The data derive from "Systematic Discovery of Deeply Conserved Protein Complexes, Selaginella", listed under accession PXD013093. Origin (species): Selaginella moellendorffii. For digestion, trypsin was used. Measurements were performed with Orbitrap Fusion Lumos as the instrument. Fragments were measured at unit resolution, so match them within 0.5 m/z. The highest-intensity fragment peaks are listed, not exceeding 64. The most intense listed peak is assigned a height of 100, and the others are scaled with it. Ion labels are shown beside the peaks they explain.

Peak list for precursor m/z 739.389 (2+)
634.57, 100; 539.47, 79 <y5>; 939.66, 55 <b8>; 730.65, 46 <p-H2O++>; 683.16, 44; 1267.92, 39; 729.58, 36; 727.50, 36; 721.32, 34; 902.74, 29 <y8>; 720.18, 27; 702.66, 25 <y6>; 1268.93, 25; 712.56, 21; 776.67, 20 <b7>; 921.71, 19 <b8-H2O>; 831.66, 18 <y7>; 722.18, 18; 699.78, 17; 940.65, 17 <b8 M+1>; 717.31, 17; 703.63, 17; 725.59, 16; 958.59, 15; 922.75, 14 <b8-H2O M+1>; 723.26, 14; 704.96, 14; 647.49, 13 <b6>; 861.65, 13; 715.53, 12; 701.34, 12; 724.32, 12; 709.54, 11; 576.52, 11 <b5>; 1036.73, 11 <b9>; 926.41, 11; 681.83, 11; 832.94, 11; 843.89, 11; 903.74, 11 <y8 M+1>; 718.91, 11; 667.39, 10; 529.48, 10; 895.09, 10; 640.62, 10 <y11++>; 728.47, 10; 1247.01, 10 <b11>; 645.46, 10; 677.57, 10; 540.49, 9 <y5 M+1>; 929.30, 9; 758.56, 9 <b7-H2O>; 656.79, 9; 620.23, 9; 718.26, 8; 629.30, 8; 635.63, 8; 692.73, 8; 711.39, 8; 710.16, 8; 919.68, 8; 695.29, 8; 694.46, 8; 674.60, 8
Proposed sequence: VVETFAEYPPLGR (high)
PTMs: none
Elemental formula: C69H104N16O20
Monoisotopic mass: 1476.7613 Da
Share of listed intensity explained: 35%
Backbone bonds with an ion: 7 of 12
Precursor neutral mass: 1476.763 Da
Order not shown by the fragments: E3-F5, P10-L11, G12-R13